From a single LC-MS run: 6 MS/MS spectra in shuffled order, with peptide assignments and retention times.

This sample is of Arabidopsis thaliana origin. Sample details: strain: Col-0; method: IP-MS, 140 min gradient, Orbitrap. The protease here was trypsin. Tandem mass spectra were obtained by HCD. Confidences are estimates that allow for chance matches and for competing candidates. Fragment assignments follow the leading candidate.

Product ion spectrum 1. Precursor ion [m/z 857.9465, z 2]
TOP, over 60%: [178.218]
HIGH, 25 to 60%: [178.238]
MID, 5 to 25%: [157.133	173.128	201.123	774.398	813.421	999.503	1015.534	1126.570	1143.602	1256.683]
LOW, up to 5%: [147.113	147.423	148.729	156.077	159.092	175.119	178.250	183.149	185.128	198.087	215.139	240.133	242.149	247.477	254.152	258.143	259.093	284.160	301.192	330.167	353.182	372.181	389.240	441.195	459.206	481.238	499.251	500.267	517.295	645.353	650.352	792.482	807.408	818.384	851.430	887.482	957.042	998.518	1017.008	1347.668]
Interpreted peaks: 147.11 [y1+ +K] | 389.24 [y3+ +LE] | 517.30 [y4+ +Q] | 645.35 [y5+ +Q] | 774.40 [y6+ +E] | 887.48 [y7+ +I] | 1015.53 [y8+ +Q] | 1143.60 [y9+ +Q] | 1256.68 [y10+ +L] | 201.12 [b2+ +SI] | 330.17 [b3+ +E] | 459.21 [b4+ +E] | 258.14 [y2-H2O+] | 500.27 [y4-NH3+] | 998.52 [y8-NH3+] | 1126.57 [y9-NH3+] | 441.20 [b4-H2O+] | 173.13 [a2+] | 499.25 [ELQQ internal]
Rank 1: SIEELQQIEQQLEK
P(correct): 0.99
RT (min): 109.0

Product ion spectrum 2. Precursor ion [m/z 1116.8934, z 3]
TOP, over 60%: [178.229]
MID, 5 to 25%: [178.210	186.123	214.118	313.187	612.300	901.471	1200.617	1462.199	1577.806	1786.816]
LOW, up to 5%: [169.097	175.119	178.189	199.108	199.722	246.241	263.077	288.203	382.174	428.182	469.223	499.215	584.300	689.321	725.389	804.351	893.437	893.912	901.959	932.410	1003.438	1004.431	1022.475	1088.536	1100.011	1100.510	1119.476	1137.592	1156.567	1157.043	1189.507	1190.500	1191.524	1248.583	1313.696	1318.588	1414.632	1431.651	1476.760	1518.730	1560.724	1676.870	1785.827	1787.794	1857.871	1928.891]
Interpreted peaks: 175.12 [y1+ +R] | 689.32 [y7+] | 804.35 [y8+ +N(deam)] | 1004.43 [y10+ +AE] | 1119.48 [y11+ +D] | 1190.50 [y12+ +A] | 1318.59 [y13+ +K] | 1431.65 [y14+ +I] | 1560.72 [y15+ +E] | 1786.82 [y17+ +PE] | 893.91 [y17++] | 1857.87 [y18+ +A] | 1928.89 [y19+ +A] | 1100.01 [y23++] | 1156.57 [y24++ +I] | 1462.20 [y31++] | 1518.73 [y32++ +L] | 214.12 [b2+ +NV] | 313.19 [b3+ +V] | 1414.63 [y14-NH3+] | 186.12 [a2+] | 428.18 [PTGGD internal] | 499.22 [PTGGDA internal] | 1100.51 [y23++ isotope]
Rank 1: NVVLPTGGDAIIAGAAAAPEEIKADAEN(deam)GEAGEAR
P(correct): 0.95
RT (min): 113.5

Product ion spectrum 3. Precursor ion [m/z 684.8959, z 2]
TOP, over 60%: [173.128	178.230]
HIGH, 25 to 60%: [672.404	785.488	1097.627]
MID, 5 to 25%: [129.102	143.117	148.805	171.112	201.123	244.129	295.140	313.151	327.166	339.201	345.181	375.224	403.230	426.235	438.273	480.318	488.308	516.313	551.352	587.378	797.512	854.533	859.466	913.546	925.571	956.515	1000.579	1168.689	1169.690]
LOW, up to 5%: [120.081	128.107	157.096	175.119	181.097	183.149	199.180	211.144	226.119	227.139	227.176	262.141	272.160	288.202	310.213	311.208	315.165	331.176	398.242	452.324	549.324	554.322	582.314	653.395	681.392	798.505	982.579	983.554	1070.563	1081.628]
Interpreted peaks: 403.23 [y3+ +LRD] | 516.31 [y4+ +I] | 672.40 [y6+ +GV] | 785.49 [y7+ +I] | 913.55 [y8+ +Q] | 1000.58 [y9+ +S] | 1097.63 [y10+ +P] | 549.32 [y10++] | 171.11 [b2+ +GL] | 272.16 [b3+ +T] | 983.55 [y9-NH3+] | 143.12 [a2+] | 295.14 [PSQ-H2O internal] | 313.15 [PSQ internal] | 398.24 [QIGV internal] | 426.24 [PSQI internal]
Rank 1: GLTPSQIGVILRD
P(correct): 0.99
RT (min): 97.3

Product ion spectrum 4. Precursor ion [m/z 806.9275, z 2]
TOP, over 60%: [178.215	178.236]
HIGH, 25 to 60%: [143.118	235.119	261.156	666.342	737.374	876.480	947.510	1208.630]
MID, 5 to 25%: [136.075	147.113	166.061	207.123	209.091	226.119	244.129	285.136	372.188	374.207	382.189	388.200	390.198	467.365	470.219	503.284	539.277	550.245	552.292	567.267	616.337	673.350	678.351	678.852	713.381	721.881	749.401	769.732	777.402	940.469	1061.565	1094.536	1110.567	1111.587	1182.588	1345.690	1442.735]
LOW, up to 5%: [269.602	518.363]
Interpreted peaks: 147.11 [y1+ +K] | 261.16 [y2+ +N] | 390.20 [y3+ +E] | 503.28 [y4+ +L] | 876.48 [y7+ +PIY] | 1061.57 [y9+ +NA] | 1208.63 [y10+ +F] | 1345.69 [y11+ +H] | 673.35 [y11++] | 1442.74 [y12+ +P] | 721.88 [y12++] | 552.29 [b4+] | 666.34 [b5+ +N] | 737.37 [b6+ +A] | 947.51 [b8+ +PI] | 1110.57 [b9+ +Y] | 244.13 [y2-NH3+] | 372.19 [y3-H2O+] | 143.12 [a1+] | 207.12 [PH-CO internal] | 235.12 [PH internal] | 285.14 [HF internal] | 374.21 [PIY internal] | 382.19 [PHF internal] | 567.27 [PHFNA internal] | 616.34 [PIYLE internal] | 136.08 [imm(Y)]
Rank 1: (cam)-IPHFNAPIYLENK
P(correct): 0.85
RT (min): 80.9

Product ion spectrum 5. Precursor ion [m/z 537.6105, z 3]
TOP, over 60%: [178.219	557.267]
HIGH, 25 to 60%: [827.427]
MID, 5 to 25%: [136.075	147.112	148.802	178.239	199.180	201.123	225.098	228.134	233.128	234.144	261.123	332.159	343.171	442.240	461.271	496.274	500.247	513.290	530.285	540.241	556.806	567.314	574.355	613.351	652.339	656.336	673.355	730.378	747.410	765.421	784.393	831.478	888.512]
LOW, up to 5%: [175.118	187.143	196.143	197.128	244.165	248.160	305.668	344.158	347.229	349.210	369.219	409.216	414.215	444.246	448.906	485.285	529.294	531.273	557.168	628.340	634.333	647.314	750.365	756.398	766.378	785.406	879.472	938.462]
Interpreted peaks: 147.11 [y1+ +K] | 248.16 [y2+ +T] | 349.21 [y3+ +T] | 496.27 [y4+ +F] | 567.31 [y5+ +A] | 730.38 [y6+ +Y] | 827.43 [y7+ +P] | 414.22 [y7++] | 343.17 [b3+ +RAD] | 442.24 [b4+ +V] | 557.27 [b5+ +D] | 656.34 [b6+ +V] | 784.39 [b7+ +Q] | 938.46 [y8-NH3+] | 540.24 [b5-NH3+] | 766.38 [b7-H2O+] | 628.34 [a6+] | 756.40 [a7+] | 228.13 [VQ internal] | 233.13 [PY-CO internal] | 261.12 [PY internal] | 332.16 [PYA internal] | 136.08 [imm(Y)]
Rank 1: RADVDVQPYAFTTK
P(correct): 0.99
RT (min): 56.4

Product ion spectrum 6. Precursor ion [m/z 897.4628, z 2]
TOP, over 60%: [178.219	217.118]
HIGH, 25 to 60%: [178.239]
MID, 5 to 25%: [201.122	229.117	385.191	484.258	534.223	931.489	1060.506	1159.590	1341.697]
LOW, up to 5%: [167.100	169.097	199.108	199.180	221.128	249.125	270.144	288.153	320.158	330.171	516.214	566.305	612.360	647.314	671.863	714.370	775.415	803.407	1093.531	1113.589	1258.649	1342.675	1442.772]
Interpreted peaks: 217.12 [y2+ +PT] | 288.15 [y3+ +A] | 229.12 [b2+ +VE] | 330.17 [b3+ +T] | 534.22 [b5+ +GM(ox)] | 647.31 [b6+ +I] | 775.42 [b7+ +K] | 1060.51 [b10+ +PGM] | 1159.59 [b11+ +V] | 1258.65 [b12+ +V] | 199.11 [y2-H2O+] | 270.14 [y3-H2O+] | 516.21 [b5-H2O+] | 1341.70 [b13-H2O+] | 1342.68 [b13-NH3+] | 1442.77 [b14-CH4SO+] | 201.12 [a2+] | 169.10 [AP internal] | 221.13 [TF-CO internal] | 249.13 [TF internal] | 320.16 [TFA internal] | 385.19 [PGMV internal] | 484.26 [PGMVV internal]
Rank 1: VETGM(ox)IKPGMVVTFAPT
P(correct): 0.99
RT (min): 90.7